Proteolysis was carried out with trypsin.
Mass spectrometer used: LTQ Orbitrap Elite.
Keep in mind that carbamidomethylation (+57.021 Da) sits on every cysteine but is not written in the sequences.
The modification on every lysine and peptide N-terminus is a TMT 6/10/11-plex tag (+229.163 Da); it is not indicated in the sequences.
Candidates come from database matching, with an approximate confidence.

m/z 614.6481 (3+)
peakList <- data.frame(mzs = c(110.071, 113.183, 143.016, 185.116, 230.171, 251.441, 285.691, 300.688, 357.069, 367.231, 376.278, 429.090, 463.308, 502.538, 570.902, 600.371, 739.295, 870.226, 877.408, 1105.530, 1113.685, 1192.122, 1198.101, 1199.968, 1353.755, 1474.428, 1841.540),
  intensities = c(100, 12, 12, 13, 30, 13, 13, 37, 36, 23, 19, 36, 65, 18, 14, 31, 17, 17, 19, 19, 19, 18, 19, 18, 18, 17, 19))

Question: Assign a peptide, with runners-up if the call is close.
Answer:
1. HHEDEIDHHSK (confidence 99%)

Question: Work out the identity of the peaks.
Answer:
110.071  Imm-H
230.171  tag ion
300.688  y3 2+
367.231  b1
376.278  y1
463.308  y2
600.371  y3
877.408  b5
1105.530  b7

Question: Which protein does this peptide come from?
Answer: ATPase inhibitor, mitochondrial (Atp5if1, Q03344), residues 73 to 83; it is shared, with other genes numbering 1.